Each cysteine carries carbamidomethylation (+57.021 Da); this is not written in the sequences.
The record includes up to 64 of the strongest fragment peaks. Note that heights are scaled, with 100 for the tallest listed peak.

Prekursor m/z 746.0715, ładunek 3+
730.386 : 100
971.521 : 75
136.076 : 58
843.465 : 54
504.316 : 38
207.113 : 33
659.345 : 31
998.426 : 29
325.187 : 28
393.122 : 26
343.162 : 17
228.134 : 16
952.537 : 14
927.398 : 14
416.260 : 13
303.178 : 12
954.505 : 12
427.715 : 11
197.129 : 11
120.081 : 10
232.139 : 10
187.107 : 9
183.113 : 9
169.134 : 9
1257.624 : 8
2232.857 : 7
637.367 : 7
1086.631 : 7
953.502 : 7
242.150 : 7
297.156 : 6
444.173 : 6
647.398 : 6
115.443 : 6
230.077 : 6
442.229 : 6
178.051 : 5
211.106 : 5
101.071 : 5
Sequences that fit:
* INDVDVTPVQALQLANEIAGR [0.99]
Mods: none
Calculated mass: 2235.1859 Da
Explained intensity: 60%
Bond coverage: 11 of 20
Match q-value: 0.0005
Protein's organism: Trypanosoma brucei
Measured neutral mass: 2235.193 Da
Residues the ladder does not order: I1-N2, D5-V9, Q10-L12, N16-E17, G20-R21
Interpreted peaks:
- 101.071: immonium Q
- 169.134: PV-CO internal
- 197.129: PV internal
- 211.106: b2-NH3
- 228.134: b2
- 230.077: ND internal
- 232.139: y2
- 242.150: LQ internal
- 303.178: y3
- 325.187: PVQ internal
- 343.162: b3
- 416.260: y4
- 442.229: b4
- 444.173: NDVD internal
- 637.367: PVQALQ internal
- 659.345: y6
- 730.386: y7
- 843.465: y8
- 953.502: b9
- 954.505: y9-NH3
- 971.521: y9

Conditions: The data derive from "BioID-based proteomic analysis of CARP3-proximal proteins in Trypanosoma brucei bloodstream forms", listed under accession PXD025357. Sample origin: Trypanosoma brucei. Sample conditions: material: cells; time: bloodstream form. For digestion, trypsin was used. Data were collected on Q Exactive. Note that fragments of known charge are reported as if singly charged.